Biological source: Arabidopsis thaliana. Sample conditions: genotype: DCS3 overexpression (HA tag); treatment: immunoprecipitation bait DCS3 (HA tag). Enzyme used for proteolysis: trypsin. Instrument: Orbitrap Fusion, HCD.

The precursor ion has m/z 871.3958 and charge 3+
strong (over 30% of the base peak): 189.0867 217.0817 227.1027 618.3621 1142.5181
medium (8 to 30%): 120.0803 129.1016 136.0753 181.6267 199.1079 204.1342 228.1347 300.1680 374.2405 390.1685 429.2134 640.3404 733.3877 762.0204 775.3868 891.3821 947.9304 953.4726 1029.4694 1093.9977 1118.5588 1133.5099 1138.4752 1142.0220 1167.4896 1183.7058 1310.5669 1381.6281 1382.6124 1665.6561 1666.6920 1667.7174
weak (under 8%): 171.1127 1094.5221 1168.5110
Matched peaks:
- imm F, 120.0803
- y1-H2O, 129.1016
- imm Y, 136.0753
- VA internal, 171.1127
- a2, 189.0867
- PE-CO internal, 199.1079
- y2, 204.1342
- b2, 217.0817
- PE internal, 227.1027
- LN internal, 228.1347
- y4, 374.2405
- PEY internal, 390.1685
- y6, 618.3621
- y7, 733.3877
- y9, 953.4726
- y21-NH3^2+, 1133.5099
- y21^2+, 1142.0220
- y21^2+ isotope, 1142.5181
- y12, 1310.5669
Sequence: SEIPEYLNGEVAGDYGYDPFGLGK plus a sodium ion in place of a proton (+21.982 Da), site not determined [tentative]